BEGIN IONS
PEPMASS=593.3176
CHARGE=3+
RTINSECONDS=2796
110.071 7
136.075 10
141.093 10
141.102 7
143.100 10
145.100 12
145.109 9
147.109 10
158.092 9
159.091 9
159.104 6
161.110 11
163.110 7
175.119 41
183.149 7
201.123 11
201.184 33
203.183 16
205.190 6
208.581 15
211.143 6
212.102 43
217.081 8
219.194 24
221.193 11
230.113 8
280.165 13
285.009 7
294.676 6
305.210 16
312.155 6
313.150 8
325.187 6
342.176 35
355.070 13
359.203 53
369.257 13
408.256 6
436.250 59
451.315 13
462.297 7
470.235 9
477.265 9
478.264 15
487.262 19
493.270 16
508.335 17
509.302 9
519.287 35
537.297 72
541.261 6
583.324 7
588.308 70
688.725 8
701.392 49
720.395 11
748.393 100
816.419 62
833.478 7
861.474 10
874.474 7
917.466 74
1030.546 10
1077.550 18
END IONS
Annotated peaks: 158.092: y1-NH3, 175.119: y1, 212.102: int. PN, 217.081: int. TD, 230.113: int. TQ, 305.210: tag ion, 313.150: int. TPN, 325.187: int. PNI, 342.176: y3-NH3, 359.203: y3, 408.256: a1, 436.250: b1, 470.235: y4-NH3, 487.262: y4, 509.302: a2, 519.287: b2-H2O, 537.297: b2, 541.261: int. PNITD, 588.308: y5, 701.392: y6, 720.395: a4, 748.393: b4, 816.419: y7, 833.478: a5, 861.474: b5, 917.466: y8, 1030.546: y9, 1077.550: b7
Candidates, best first: {"[iTRAQ8plex]-MTPNITDITQPSR": "99%"}
Molecular formula: C68[13C]7H128N21[15N]O25S
Calculated monoisotopic mass: 1776.9347 Da
Matched intensity: 68%
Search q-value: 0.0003
Observed mass: 1776.931 Da
Stretches of unproven order: P3-N4, P11-S12

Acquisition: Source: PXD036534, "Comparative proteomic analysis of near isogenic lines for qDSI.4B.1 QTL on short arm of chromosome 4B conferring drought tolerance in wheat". Species of origin: Triticum aestivum. Sample details: strain: near-isogenic line pair qDSI.4B.1-8; material: flag leaf; time: 7 days after anthesis; fraction: 8. The enzyme used for digestion was trypsin. Spectrometer: Q Exactive HF.